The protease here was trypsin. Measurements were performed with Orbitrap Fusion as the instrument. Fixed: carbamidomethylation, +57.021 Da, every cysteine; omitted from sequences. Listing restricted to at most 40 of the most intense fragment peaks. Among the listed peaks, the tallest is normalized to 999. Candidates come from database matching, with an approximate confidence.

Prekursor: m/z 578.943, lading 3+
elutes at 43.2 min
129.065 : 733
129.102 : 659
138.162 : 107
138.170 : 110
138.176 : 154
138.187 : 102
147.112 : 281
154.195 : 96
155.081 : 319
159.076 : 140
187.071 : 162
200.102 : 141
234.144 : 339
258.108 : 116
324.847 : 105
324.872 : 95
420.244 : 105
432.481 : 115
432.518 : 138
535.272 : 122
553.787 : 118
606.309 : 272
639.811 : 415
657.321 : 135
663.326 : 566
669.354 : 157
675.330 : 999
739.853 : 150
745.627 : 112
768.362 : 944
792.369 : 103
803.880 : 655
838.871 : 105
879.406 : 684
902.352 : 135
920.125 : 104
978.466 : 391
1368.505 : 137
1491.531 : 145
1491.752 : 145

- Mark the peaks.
  y1 +K = 147.112, y2 +S = 234.144, y4 +SV = 420.244, y5 +D = 535.272, y6 +A = 606.309, y7 +G = 663.326, y8 +E = 792.369, y9 +S = 879.406, y10 +V = 978.466, y11++ +K = 553.787, y13++ +GD = 639.811, y14++ +A = 675.330, y15++ +E = 739.853, y16++ +G = 768.362, y17++ +A = 803.880, b2 +GA = 129.065, b3 +A = 200.102, y1-H2O = 129.102, int GE-CO = 159.076, int GE = 187.071, int AGE = 258.108

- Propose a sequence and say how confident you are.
  1. GAAGEAGDKVSEGADSVSK (very high)